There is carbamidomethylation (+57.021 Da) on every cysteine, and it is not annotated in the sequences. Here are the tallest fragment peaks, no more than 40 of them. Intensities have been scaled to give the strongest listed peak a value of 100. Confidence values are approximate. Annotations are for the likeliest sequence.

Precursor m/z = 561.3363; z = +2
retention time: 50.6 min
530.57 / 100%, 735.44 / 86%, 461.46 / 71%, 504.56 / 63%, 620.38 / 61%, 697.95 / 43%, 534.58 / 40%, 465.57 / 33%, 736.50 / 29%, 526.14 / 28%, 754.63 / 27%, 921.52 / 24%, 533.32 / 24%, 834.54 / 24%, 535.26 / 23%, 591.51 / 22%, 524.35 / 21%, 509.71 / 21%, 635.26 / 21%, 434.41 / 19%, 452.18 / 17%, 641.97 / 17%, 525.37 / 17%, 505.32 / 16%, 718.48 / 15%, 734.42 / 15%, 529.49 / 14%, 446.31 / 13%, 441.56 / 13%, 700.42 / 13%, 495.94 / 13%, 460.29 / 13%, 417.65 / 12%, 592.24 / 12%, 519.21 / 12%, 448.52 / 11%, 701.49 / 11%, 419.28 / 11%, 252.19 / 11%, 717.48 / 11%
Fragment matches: 434.41 y3, 533.32 y4, 620.38 y5, 735.44 y6, 834.54 y7, 921.52 y8, 461.46 y8 2+, 736.50 y6 M+1
Match: LSSVDSVLK(+8.01)R(+10.01) - confident, 99%
Theoretical neutral mass: 1120.6571 Da | Share of listed intensity explained: 32% | Backbone bonds with an ion: 6 of 9 | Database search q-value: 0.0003 | From protein: Nck-associated protein 1 (NCKAP1, Q9Y2A7) | Residues: 897-906 | Protein's organism: Homo sapiens | Measured neutral mass: 1120.658 Da | Order not shown by the fragments: L1-S2, L8-R10

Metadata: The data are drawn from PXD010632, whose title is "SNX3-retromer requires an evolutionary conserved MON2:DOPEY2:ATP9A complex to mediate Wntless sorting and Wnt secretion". Origin (species): Homo sapiens. The study identifies interaction partners of the retromer-associated sorting nexin SNX3 in human cells to understand how SNX3-retromer sorts the Wnt chaperone Wntless. GFP, GFP-SNX3 and GFP-SNX12 expressing RPE-1 cells were SILAC-labelled, immunoisolated with GFP traps, pooled and analysed together in one multiplexed LC-MS/MS dataset. Experimental condition: strain: RPE-1; material: cell lysate; extract: GFP nanotrap immunoprecipitation; silac channels: GFP (light), GFP-SNX3 (medium), GFP-SNX12 (heavy). Protease for the digest: trypsin. Instrument: LTQ Orbitrap Velos; fragmentation: CID. Fragment m/z values are accurate only to about 0.5.